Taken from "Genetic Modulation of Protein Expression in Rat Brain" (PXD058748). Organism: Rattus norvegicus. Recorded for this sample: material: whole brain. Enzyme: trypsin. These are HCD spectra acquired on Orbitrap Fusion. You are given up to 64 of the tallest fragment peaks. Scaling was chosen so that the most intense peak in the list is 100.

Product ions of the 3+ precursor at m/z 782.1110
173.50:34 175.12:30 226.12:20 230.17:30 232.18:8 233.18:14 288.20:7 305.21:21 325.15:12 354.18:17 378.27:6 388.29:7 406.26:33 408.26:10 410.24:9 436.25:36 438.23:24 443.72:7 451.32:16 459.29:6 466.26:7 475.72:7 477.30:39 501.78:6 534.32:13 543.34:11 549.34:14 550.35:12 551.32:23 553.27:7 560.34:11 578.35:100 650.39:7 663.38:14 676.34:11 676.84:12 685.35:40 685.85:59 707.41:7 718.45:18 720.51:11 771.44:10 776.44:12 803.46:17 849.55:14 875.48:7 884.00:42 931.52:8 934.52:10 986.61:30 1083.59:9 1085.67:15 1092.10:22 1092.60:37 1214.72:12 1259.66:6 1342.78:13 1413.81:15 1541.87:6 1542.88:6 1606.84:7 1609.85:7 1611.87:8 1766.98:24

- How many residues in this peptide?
  It contains 15 residues.

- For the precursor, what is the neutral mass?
  That works out to 2343.311 Da: (m/z − 1.00728) × 3.

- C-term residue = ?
  Arginine, written R.

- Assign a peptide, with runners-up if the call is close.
  [TMTpro]-TATPQQAQEVHEK[TMTpro]LR (99%)

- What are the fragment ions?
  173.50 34 unknown
175.12 30 y1
226.12 20 int. PQ
230.17 30 unknown
232.18 8 unknown
233.18 14 unknown
288.20 7 y2
305.21 21 intact tag
325.15 12 unknown
354.18 17 int. PQQ
378.27 6 a1
388.29 7 unknown
406.26 33 b1
408.26 10 unknown
410.24 9 unknown
436.25 36 unknown
438.23 24 unknown
443.72 7 unknown
451.32 16 unknown
459.29 6 b2-H2O
466.26 7 unknown
475.72 7 unknown
477.30 39 b2
501.78 6 unknown
534.32 13 unknown
543.34 11 y6 2+
549.34 14 unknown
550.35 12 a3
551.32 23 unknown
553.27 7 int. PQQAQ
560.34 11 b3-H2O
578.35 100 b3
650.39 7 unknown
663.38 14 y8-NH3 2+
676.34 11 unknown
676.84 12 unknown
685.35 40 unknown
685.85 59 unknown
707.41 7 y9 2+
718.45 18 unknown
720.51 11 y3
771.44 10 y10 2+
776.44 12 precursor-NH3 3+
803.46 17 b5
849.55 14 y4
875.48 7 y12-NH3 2+
884.00 42 y12 2+
931.52 8 b6
934.52 10 y13 2+
986.61 30 y5
1083.59 9 unknown
1085.67 15 y6
1092.10 22 unknown
1092.60 37 unknown
1214.72 12 y7
1259.66 6 b9
1342.78 13 y8
1413.81 15 y9
1541.87 6 y10
1542.88 6 y10 13C
1606.84 7 unknown
1609.85 7 unknown
1611.87 8 unknown
1766.98 24 y12